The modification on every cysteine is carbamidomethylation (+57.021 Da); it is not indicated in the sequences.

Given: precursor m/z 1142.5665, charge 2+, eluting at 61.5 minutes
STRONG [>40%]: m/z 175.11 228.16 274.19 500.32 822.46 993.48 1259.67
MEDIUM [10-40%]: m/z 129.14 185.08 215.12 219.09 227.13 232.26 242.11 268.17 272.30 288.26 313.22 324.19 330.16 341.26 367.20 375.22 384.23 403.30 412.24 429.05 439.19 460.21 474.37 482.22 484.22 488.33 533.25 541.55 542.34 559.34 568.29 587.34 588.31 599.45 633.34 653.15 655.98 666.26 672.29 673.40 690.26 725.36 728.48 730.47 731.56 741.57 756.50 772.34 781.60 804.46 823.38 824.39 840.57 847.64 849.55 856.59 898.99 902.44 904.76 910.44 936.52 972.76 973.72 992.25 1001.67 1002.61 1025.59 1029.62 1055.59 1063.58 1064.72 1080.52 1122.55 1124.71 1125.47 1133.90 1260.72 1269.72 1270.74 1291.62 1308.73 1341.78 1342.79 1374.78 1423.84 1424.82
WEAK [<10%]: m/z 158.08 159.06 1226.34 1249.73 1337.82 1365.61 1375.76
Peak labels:
mz,ion
175.11,y1
274.19,y2
403.30,y3
500.32,y4
725.36,y6
822.46,y7
936.52,y8
993.48,y9
1122.55,y10
1259.67,y11
1374.78,y12
849.55,y14 2+
898.99,y15 2+
972.76,y16 2+
228.16,b3
341.26,b4
488.33,b5
587.34,b6
910.44,b8
1025.59,b9
1291.62,b11
158.08,y1-NH3
804.46,y7-H2O
313.22,a4
559.34,a6
1133.90,prec-H2O 2+
159.06,immonium W
823.38,y7 isotope
1260.72,y11 isotope
1375.76,y12 isotope
Peptide call: GGLLFVWHDHEGNPPQPEVR (99%)
PTMs: none
Cleavages seen: 15 of 19
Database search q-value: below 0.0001
Source protein: 3-ketosteroid-9-alpha-monooxygenase, oxygenase component (kshA, A0R4R3)
Measured neutral mass: 2283.118 Da

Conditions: The sample was taken from Mycolicibacterium smegmatis. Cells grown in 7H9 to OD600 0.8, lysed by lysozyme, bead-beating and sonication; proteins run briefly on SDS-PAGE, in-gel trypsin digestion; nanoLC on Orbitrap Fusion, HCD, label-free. Experimental condition: material: whole cells; medium: Middlebrook 7H9; time: mid-exponential phase (OD600 0.8); genotype: nagA deletion mutant. Proteins were cut into peptides with trypsin. The instrument used was Orbitrap Fusion. Fragment masses are of low resolution, good to about 0.5 m/z.